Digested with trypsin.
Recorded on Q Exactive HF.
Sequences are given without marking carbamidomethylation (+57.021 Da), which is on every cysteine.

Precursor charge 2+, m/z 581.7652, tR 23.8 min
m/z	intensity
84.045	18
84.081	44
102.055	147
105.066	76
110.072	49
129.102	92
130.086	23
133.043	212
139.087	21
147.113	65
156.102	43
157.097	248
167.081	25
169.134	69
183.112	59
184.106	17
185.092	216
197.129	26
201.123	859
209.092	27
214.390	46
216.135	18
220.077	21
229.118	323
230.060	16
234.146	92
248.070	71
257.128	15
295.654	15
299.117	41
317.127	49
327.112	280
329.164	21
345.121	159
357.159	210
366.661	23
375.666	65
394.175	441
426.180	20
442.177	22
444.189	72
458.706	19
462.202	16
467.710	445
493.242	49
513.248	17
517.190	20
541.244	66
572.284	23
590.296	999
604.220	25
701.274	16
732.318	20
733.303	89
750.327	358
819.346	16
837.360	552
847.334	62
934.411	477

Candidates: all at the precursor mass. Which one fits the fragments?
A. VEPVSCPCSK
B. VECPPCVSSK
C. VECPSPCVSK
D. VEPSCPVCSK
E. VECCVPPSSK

The answer is D.

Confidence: 0.99
Explained peaks:
| m/z | ion |
|---|---|
| 84.045 | Imm-E-H2O |
| 84.081 | Imm-K-NH3 |
| 102.055 | Imm-E |
| 129.102 | y1-H2O |
| 130.086 | y1-NH3 |
| 133.043 | Imm-C(cam) |
| 147.113 | y1 |
| 157.097 | internal PS-CO |
| 167.081 | internal PS-H2O |
| 169.134 | internal PV-CO |
| 185.092 | internal PS |
| 197.129 | internal PV |
| 201.123 | a2 |
| 216.135 | y2-H2O |
| 220.077 | internal SC-CO |
| 229.118 | b2 |
| 230.060 | internal SC-H2O |
| 234.146 | y2 |
| 248.070 | internal SC |
| 295.654 | y5++ |
| 327.112 | internal PSC-H2O |
| 345.121 | internal PSC |
| 357.159 | internal CPV |
| 366.661 | y6-H2O++ |
| 375.666 | y6++ |
| 394.175 | y3 |
| 442.177 | internal PSCP |
| 444.189 | internal SCPV |
| 458.706 | y8-H2O++ |
| 467.710 | y8++ |
| 493.242 | y4 |
| 517.190 | internal CPVC |
| 541.244 | internal PSCPV |
| 572.284 | y5-H2O |
| 590.296 | y5 |
| 701.274 | internal PSCPVC |
| 732.318 | y6-H2O |
| 733.303 | y6-NH3 |
| 750.327 | y6 |
| 819.346 | y7-H2O |
| 837.360 | y7 |
| 934.411 | y8 |